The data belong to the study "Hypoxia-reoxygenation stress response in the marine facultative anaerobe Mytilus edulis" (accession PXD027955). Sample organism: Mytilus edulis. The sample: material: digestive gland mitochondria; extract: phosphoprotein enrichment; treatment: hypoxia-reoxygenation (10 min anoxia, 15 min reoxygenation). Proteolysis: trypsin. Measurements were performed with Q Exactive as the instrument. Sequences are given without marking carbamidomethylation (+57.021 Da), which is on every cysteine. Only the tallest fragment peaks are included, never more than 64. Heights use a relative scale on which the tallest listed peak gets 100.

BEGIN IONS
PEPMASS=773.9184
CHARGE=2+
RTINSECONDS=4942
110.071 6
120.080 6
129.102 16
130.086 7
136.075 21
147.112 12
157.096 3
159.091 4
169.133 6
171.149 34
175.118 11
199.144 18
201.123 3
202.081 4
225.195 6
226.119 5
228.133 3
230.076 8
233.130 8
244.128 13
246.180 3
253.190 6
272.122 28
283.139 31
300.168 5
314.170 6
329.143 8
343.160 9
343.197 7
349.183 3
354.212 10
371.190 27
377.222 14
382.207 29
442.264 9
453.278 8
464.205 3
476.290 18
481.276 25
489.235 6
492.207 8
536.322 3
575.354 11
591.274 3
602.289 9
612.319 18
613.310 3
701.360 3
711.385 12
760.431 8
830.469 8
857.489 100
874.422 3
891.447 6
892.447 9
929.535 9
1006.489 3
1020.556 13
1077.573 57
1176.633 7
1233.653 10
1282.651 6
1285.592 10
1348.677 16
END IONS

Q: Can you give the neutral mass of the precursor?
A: It is 1545.822 Da, since (m/z − 1.00728) × 2 gives that value.

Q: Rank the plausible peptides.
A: {"VVDGVGYPGQVVMVK": "very strong, 99%"}

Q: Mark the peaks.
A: 129.102 = y1-H2O, 130.086 = y1-NH3, 136.075 = imm. Y, 147.112 = y1, 157.096 = internal GV, 171.149 = a2, 199.144 = b2, 228.133 = internal QV, 246.180 = y2, 272.122 = internal VDG, 283.139 = internal PGQ, 314.170 = b3, 329.143 = internal DGVG, 343.197 = a4, 371.190 = b4, 377.222 = y3, 382.207 = internal PGQV, 476.290 = y4, 481.276 = internal PGQVV, 575.354 = y5, 612.319 = internal PGQVVM, 760.431 = y7, 857.489 = y8, 1020.556 = y9, 1077.573 = y10, 1176.633 = y11, 1233.653 = y12, 1348.677 = y13

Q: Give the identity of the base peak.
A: Ion y8 is the peak at m/z 857.489: the last 8 residues (PGQVVMVK), charge 1+.

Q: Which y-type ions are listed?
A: y1, y2, y3, y4, y5, y7, y8, y9, y10, y11, y12 and y13.

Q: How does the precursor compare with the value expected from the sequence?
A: A theoretical m/z of 773.9185 puts the error at -0.2 ppm.

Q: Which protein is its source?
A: Large ribosomal subunit protein bL9m (MEDL_27587, A0A8S3RXI4), residues 82 to 96.